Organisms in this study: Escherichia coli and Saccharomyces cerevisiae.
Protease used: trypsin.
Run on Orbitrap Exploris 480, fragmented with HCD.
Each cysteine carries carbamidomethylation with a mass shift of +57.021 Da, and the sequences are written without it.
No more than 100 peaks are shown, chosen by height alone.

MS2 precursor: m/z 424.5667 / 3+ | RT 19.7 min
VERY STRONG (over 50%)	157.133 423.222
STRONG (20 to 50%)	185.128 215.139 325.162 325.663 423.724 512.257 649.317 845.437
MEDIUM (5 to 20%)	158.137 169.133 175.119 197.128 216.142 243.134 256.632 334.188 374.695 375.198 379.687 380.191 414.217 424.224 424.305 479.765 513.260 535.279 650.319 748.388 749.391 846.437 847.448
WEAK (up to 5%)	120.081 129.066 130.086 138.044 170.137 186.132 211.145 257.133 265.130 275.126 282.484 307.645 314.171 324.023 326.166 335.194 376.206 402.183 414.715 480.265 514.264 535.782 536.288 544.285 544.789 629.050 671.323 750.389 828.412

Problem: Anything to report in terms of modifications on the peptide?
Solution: None.

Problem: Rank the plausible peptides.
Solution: AIEIPVHHAER, probability 0.99

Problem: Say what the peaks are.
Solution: [(175.12, "y1"), (375.20, "y3"), (512.26, "y4"), (256.63, "y4²⁺"), (649.32, "y5"), (325.16, "y5²⁺"), (748.39, "y6"), (374.70, "y6²⁺"), (845.44, "y7"), (479.77, "y8²⁺"), (544.29, "y9²⁺"), (185.13, "b2"), (314.17, "b3"), (828.41, "y7-NH3"), (414.22, "y7-H2O²⁺"), (535.28, "y9-H2O²⁺"), (157.13, "a2"), (169.13, "PV-CO internal"), (197.13, "PV internal"), (211.15, "IP internal"), (215.14, "IE-CO internal"), (243.13, "IE internal"), (275.13, "HH internal"), (334.19, "PVH internal"), (671.32, "PVHHAE internal"), (158.14, "a2 13C"), (170.14, "PV-CO internal 13C"), (186.13, "b2 13C"), (216.14, "IE-CO internal 13C"), (257.13, "y4²⁺ 13C"), (325.66, "y5²⁺ 13C"), (326.17, "y5²⁺ 13C2"), (335.19, "PVH internal 13C"), (414.72, "y7-H2O²⁺ 13C"), (480.27, "y8²⁺ 13C"), (513.26, "y4 13C"), (514.26, "y4 13C2"), (535.78, "y9-H2O²⁺ 13C"), (536.29, "y9-H2O²⁺ 13C2"), (544.79, "y9²⁺ 13C"), (650.32, "y5 13C"), (749.39, "y6 13C"), (750.39, "y6 13C2"), (846.44, "y7 13C"), (847.45, "y7 13C2")]

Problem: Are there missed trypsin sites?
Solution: No.